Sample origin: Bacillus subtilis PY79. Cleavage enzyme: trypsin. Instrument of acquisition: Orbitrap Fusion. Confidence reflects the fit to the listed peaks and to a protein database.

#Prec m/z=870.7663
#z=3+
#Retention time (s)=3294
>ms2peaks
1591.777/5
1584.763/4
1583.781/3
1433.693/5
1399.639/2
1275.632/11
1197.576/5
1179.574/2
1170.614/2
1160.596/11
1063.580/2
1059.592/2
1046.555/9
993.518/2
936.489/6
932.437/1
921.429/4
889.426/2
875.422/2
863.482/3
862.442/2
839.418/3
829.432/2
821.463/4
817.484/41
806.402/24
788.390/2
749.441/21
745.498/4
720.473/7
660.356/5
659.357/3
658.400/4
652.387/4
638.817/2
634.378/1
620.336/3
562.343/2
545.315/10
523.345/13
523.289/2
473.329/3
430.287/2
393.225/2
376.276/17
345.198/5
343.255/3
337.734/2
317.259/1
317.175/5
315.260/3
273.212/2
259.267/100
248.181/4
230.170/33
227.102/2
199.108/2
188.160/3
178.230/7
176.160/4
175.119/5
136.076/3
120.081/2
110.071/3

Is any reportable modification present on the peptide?
Yes. Modification(s): a TMT 6/10/11-plex tag on the N-terminus, a TMT 6/10/11-plex tag on K2 and a TMT 6/10/11-plex tag on K17.

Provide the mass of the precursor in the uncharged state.
The m/z less the proton mass (1.00728), all multiplied by 3, is 2609.277 Da.

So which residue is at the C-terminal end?
That is lysine (K).

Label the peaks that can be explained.
immonium F	120.081
cleaved tag	230.170
b1	345.198
y1	376.276
b6^2+	523.289
y2	523.345
y3-H2O	634.378
y3	652.387
y4	749.441
b3	817.484
y5	863.482
y7-H2O	1160.596
y10-H2O	1433.693

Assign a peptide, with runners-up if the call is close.
(+229.16)-DK(+229.16)DGGNNDTGWENPEFK(+229.16) - 0.90
Likely also present: (+229.16)-ISDIYDGEGITSSR (2+), giving y1 175.119, b2 430.287, b3 545.315, y6 620.336, b4 658.400, y8 806.402, b5 821.463, y9 921.429, b6 936.489, b9 1179.574, y11 1197.576, y13 1399.639